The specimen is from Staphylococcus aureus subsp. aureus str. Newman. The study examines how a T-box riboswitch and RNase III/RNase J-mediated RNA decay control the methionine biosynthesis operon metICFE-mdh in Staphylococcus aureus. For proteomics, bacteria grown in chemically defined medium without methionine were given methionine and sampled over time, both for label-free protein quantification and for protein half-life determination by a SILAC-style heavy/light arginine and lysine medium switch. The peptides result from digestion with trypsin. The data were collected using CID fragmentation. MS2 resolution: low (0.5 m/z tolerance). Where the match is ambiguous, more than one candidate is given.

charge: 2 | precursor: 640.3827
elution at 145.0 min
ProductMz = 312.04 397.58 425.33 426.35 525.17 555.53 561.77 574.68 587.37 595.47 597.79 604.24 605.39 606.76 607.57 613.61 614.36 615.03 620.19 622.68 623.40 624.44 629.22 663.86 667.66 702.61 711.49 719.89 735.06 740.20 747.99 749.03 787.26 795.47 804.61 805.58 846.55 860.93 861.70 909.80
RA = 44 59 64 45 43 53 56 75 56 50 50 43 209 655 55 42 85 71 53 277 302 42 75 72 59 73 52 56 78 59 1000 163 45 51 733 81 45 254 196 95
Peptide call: no confident match
Measured neutral mass: 1278.751 Da